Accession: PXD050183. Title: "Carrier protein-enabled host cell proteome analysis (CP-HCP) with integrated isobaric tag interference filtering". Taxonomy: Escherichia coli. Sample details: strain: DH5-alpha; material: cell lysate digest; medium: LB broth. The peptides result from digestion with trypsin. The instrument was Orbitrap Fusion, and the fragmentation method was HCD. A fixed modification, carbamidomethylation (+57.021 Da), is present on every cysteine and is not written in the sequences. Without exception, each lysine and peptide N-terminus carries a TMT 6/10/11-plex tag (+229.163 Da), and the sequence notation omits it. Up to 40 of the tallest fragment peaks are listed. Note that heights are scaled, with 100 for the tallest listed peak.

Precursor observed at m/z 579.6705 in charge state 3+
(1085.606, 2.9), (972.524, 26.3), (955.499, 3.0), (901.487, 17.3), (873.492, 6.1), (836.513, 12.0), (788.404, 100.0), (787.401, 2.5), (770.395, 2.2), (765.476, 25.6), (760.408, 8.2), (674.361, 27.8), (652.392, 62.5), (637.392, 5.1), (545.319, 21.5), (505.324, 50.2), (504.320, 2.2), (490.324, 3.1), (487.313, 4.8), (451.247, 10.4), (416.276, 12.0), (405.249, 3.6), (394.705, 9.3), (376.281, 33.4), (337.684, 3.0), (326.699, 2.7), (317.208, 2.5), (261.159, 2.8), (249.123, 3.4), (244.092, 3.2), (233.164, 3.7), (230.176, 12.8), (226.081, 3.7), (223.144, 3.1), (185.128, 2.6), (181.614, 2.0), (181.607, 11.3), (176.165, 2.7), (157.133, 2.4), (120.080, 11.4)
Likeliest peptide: SVEENLALFEK
Reliability: confident
Not ruled out: nothing close
Chemical formula: C73[13C]8H131N15[15N]2O24; Calculated monoisotopic mass: 1735.9762 Da; Precursor mass error: +7.7 ppm; Bond coverage: 10 of 10; Protein match: Glutamine--tRNA ligase (glnS, Q8X9H8); Protein positions: 150-160
Assignments: immonium F (120.08), int LA-CO (157.13), int LA (185.13), b_1+ (317.21), y_3++ (326.70), y_1+ (376.28), b_2+ (416.28), y_2-H2O+ (487.31), y_2+ (505.32), b_3+ (545.32), y_3+ (652.39), b_4+ (674.36), a_5+ (760.41), y_4+ (765.48), b_5-H2O+ (770.40), b_5+ (788.40), y_5+ (836.51), a_6+ (873.49), b_6+ (901.49), b_7-NH3+ (955.50), b_7+ (972.52), b_8+ (1085.61)